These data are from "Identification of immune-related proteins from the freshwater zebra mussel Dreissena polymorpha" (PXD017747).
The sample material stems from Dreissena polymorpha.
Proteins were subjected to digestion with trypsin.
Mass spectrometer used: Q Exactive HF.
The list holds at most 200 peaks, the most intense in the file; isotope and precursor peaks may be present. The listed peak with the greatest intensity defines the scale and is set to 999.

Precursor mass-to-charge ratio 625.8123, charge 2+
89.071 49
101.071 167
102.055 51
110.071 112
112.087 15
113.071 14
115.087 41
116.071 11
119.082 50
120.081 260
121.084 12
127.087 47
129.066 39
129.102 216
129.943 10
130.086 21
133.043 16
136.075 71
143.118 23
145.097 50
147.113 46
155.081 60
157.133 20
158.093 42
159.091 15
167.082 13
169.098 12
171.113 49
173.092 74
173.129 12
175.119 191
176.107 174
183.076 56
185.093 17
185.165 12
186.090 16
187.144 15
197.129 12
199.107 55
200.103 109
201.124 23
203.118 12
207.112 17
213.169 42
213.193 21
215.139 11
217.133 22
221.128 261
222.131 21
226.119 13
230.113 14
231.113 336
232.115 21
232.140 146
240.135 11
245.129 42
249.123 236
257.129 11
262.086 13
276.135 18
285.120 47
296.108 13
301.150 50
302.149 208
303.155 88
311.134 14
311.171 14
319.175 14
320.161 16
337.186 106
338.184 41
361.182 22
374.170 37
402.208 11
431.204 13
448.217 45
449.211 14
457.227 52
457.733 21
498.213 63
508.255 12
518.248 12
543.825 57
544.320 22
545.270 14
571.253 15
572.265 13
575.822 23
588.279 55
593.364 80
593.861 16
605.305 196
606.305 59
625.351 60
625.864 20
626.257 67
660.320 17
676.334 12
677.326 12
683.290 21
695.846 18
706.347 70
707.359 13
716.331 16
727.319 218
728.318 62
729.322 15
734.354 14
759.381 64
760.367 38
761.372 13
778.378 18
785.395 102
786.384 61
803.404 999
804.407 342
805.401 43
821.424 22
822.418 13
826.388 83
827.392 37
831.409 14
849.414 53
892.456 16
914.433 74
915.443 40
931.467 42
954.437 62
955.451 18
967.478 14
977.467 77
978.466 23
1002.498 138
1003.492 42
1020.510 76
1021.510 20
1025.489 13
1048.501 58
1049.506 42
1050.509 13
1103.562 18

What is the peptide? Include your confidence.
* FTAQPTPFEGR 99%

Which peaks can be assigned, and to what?
mz,ion
175.119,y1
232.140,y2
361.182,y3
508.255,y4
605.305,y5
706.347,y6
803.404,y7
402.208,y7(2+)
931.467,y8
1002.498,y9
249.123,b2
320.161,b3
448.217,b4
545.270,b5
158.093,y1-NH3
588.279,y5-NH3
785.395,y7-H2O
786.384,y7-NH3
914.433,y8-NH3
457.227,y8-H2O(2+)
231.113,b2-H2O
302.149,b3-H2O
221.128,a2
145.097,int. TA-CO
155.081,int. TA-H2O
171.113,int. PT-CO
173.092,int. TA
199.107,int. PT
200.103,int. AQ
217.133,int. PF-CO
226.119,int. QP
245.129,int. PF
301.150,int. TAQ
374.170,int. PFE
101.071,Imm-Q
102.055,Imm-E
112.087,Imm-R-NH3
120.081,Imm-F
121.084,Imm-F 13C
222.131,a2 13C
232.115,b2-H2O 13C
303.155,b3-H2O 13C
457.733,y8-H2O(2+) 13C
606.305,y5 13C
804.407,y7 13C
915.443,y8-NH3 13C